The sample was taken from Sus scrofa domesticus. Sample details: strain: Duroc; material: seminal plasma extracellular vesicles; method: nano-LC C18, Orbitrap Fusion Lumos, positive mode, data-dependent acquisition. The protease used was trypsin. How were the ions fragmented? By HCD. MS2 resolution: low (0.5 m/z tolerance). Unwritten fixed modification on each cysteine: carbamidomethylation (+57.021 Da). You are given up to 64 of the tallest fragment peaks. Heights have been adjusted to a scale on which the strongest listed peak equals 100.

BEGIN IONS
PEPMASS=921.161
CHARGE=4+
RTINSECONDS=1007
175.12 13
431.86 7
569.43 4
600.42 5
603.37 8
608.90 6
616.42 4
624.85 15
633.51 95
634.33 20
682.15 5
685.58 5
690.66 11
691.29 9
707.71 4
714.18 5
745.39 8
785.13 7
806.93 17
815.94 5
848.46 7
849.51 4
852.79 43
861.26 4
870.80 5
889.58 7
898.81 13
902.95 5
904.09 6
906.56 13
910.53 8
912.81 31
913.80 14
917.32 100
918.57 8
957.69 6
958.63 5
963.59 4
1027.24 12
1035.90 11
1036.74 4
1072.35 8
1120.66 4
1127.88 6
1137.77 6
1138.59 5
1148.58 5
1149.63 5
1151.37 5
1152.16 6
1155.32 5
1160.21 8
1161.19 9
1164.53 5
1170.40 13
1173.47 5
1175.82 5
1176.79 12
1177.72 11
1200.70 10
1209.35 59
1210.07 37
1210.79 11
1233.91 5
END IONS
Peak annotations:
- 175.12: y1
- 431.86: b6 2+
- 569.43: y8 2+
- 603.37: y4
- 608.90: b10 2+
- 633.51: y9 2+
- 690.66: y17 3+ or y10 2+
- 806.93: b14 2+
- 815.94: y12 2+
- 912.81: y14 2+
- 963.59: y15 2+
- 1027.24: b27 3+ or y17-NH3 2+
- 1035.90: y17 2+
- 1148.58: y19 2+
- 1176.79: y20 2+
- 1209.35: b22 2+
Candidates, best first:
#1 CDNCRRPGAELGPEGSTGHSYN(deam)QYSQRYHQR [leaning, 70%]
#2 CDNCRRPGAELGPEGSTGHSYNQ(deam)YSQRYHQR [doubtful, 10%]
#3 CDNCRRPGAELGPEGSTGHSYNQYSQ(deam)RYHQR [doubtful, 10%]
Localization is not certain.